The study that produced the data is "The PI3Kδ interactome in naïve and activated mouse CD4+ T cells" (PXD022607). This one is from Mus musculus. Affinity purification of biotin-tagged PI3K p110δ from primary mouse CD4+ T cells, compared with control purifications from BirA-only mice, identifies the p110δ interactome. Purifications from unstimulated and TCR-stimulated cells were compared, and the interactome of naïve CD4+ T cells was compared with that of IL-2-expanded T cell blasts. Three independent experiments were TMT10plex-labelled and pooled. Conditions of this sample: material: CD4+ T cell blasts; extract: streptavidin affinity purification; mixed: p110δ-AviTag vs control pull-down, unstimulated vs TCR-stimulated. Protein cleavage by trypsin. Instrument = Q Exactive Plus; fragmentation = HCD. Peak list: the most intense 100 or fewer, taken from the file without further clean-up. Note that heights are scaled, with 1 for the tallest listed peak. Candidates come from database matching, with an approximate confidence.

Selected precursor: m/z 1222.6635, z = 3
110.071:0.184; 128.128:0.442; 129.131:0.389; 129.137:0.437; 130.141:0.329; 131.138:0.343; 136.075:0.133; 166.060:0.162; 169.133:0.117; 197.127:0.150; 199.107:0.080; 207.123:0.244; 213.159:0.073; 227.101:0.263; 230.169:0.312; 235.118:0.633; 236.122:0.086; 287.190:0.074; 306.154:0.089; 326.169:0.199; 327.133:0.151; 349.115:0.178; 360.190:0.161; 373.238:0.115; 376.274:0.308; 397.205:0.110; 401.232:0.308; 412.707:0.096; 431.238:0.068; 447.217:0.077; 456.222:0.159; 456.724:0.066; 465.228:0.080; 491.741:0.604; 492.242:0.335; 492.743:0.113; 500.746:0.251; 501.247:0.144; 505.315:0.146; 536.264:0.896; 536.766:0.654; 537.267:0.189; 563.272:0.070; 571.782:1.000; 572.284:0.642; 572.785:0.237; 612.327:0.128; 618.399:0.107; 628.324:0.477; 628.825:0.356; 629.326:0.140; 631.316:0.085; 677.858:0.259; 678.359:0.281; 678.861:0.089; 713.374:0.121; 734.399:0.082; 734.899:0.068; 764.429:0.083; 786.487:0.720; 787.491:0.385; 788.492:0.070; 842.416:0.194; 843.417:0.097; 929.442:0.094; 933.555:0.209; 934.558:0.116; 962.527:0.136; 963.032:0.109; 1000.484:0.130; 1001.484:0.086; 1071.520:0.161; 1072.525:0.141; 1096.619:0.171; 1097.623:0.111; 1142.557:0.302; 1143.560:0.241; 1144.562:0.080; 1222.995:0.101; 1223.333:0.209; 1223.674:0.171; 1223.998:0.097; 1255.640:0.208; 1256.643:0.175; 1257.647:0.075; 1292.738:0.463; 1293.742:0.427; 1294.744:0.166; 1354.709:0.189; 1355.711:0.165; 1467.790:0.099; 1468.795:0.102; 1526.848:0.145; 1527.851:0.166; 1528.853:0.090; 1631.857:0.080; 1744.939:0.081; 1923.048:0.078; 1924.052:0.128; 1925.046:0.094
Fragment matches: 376.274 [y1], 505.315 [y2], 618.399 [y3], 786.487 [y5], 933.555 [y6], 1096.619 [y7], 1292.738 [y9], 1526.848 [y11], 1923.048 [y15], 287.190 [b1], 401.232 [b2], 612.327 [b4], 713.374 [b5], 842.416 [b6], 929.442 [b7], 1000.484 [b8], 1071.520 [b9], 1142.557 [b10], 1255.640 [b11], 1354.709 [b12], 1467.790 [b13], 1468.795 [y25-NH3++], 373.238 [a2], 306.154 [int APH], 326.169 [int PEV], 360.190 [int PVY], 397.205 [int PEVA], 431.238 [int PHPV], 631.316 [int PEVAPH], 110.071 [imm(H)], 136.075 [imm(Y)], 230.169 [tag ion], 128.128 [tag reporter], 129.131 [tag reporter], 129.137 [tag reporter], 130.141 [tag reporter], 131.138 [tag reporter], 787.491 [y5 iso1], 788.492 [y5 iso2], 843.417 [b6 iso1], 934.558 [y6 iso1], 1001.484 [b8 iso1], 1072.525 [b9 iso1], 1097.623 [y7 iso1], 1143.560 [b10 iso1], 1144.562 [b10 iso2], 1256.643 [b11 iso1], 1257.647 [b11 iso2], 1293.742 [y9 iso1], 1294.744 [y9 iso2], 1355.711 [b12 iso1], 1527.851 [y11 iso1], 1528.853 [y11 iso2], 1924.052 [y15 iso1], 1925.046 [y15 iso2]
Interpretation: (+229.16)-GNPNTESAAALVIYLPEVAPHPVYFPALEK(+229.16)
Match probability: 0.99
Modifications: a TMT 6/10/11-plex tag on the N-terminus and a TMT 6/10/11-plex tag on K30
Calculated mass: 3664.9911 Da
Precursor mass error: -6.1 ppm
Bonds covered: 21 of 29
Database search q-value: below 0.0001